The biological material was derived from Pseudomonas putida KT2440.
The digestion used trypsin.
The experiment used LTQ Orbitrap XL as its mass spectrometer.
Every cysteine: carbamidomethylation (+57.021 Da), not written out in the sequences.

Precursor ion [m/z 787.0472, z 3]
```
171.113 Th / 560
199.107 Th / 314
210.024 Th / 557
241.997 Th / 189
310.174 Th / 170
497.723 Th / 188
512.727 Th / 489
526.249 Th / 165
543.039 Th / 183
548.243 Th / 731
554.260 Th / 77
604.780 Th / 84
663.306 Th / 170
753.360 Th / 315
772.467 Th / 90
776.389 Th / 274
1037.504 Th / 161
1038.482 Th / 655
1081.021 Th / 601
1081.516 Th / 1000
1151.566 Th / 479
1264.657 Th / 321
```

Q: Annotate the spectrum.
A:
  310.17 y2
  526.25 y4
  663.31 y5
  776.39 y6
  1038.48 y8
  1151.57 y9
  1264.66 y10
  1037.50 y18^2
  1081.02 y19^2
  753.36 y20^3
  199.11 b2
  512.73 b10^2
  548.24 b11^2
  604.78 b12^2
  554.26 b6-18
  171.11 a2
  1081.52 y19^2 isotope

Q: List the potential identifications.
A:
1) TPSGTQNNSHAIIFDIHSEYK 0.99